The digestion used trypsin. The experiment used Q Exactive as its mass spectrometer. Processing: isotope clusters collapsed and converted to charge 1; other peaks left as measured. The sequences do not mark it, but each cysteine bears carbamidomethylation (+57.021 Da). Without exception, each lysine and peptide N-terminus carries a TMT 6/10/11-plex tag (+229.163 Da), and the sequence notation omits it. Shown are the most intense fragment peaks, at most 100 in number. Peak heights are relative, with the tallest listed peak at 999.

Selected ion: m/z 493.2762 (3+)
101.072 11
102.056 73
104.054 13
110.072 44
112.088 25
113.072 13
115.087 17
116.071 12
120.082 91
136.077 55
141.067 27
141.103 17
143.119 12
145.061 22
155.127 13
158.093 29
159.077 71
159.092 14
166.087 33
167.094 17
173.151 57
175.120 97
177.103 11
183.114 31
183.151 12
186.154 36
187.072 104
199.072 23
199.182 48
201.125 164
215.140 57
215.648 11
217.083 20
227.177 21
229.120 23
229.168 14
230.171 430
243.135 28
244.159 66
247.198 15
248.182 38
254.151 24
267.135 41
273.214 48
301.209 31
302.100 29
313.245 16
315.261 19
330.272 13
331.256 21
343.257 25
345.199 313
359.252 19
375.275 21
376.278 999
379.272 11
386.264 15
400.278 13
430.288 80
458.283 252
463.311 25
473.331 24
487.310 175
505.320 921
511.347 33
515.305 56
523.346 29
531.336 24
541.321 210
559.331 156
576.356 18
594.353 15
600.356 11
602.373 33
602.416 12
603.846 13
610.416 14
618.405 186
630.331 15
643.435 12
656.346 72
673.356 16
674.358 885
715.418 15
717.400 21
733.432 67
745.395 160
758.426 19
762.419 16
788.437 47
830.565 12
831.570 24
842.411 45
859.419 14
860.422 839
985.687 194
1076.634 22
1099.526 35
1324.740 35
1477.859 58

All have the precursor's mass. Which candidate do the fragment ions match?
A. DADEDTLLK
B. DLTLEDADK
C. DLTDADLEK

The answer is C. b and y ion matches: 2 for A, 4 for B and 10 for C.

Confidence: 0.99
Ions assigned: 102.056 is E immonium, 159.077 is internal-DA-CO, 187.072 is internal-DA, 199.072 is internal-TD-H2O, 201.125 is internal-DL-CO, 215.140 is internal-LT, 217.083 is internal-TD, 229.120 is internal-DL, 230.171 is tag ion, 243.135 is internal-LE, 244.159 is y2-H2O^2, 302.100 is internal-DAD, 345.199 is b1, 359.252 is y1-NH3, 376.278 is y1, 430.288 is a2, 458.283 is b2, 487.310 is y2-H2O, 505.320 is y2, 531.336 is a3, 541.321 is b3-H2O, 559.331 is b3, 618.405 is y3, 656.346 is b4-H2O, 674.358 is b4, 715.418 is y4-H2O, 717.400 is a5, 733.432 is y4, 745.395 is b5, 842.411 is b6-H2O, 860.422 is b6